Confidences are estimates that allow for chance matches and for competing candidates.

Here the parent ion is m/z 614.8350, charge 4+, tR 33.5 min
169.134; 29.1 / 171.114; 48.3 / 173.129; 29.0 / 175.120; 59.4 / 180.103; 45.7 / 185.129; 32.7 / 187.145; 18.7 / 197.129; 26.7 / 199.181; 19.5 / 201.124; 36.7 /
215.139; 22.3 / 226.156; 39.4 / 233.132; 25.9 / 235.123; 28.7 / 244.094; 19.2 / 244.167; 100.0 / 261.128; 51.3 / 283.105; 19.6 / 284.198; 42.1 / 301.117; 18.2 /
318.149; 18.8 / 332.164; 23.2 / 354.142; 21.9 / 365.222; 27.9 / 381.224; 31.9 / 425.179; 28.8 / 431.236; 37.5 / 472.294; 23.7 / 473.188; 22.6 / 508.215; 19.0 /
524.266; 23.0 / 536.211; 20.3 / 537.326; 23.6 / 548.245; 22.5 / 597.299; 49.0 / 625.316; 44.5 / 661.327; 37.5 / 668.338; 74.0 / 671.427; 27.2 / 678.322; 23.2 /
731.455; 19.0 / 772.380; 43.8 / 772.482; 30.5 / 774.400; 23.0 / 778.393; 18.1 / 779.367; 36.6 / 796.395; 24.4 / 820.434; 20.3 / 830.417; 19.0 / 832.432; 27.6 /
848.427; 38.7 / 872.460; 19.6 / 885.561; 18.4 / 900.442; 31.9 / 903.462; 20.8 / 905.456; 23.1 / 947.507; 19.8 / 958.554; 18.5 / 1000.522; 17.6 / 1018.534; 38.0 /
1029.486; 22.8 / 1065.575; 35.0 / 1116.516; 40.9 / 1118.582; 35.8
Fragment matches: y2 at 244.167, y6 at 668.338, y5 at 597.299, b2 at 171.114, b3 at 284.198, y2-H2O at 226.156, b4 at 431.236, y7-NH3 at 779.367, y10 at 1065.575, y3 at 381.224, int. ASEH at 425.179, y7 at 796.395, int. ALM(ox) at 332.164, int. SEH at 354.142, int. M(ox)LG at 318.149, y7-H2O at 778.393
Shortlist:
1. VALM(ox)LGIGTEGPHVGLVQASEHPK, strong
Formula: C108H178N30O33S | Theoretical neutral mass: 2455.2893 Da | Protein: Cochlin (COCH, P84552) | Location: 191-214 | Taxon: Cavia porcellus | Measured neutral mass: 2455.311 Da | Residues whose order the peaks leave open: V1-A2, L5-V14, G15-V17, S20-E21, P23-K24

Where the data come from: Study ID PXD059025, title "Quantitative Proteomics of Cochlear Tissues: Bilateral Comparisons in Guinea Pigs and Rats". Species in the dataset: Rattus norvegicus and Cavia porcellus. Whole cochlear tissue from healthy guinea pigs and rats was profiled by label-free proteomics to build a cochlear proteome for each species and to compare protein expression between left and right ears. Proteins were separated by SDS-PAGE and gel slices analysed separately; only a subset of gel-slice runs from one animal per species is present here. Sample conditions: run type: fraction series; material: cochlea (whole tissue); health: healthy; extract: SDS-PAGE in-gel trypsin digest; fraction: gel slice 4. enzyme=trypsin. Instrument: Q Exactive; fragmentation: HCD.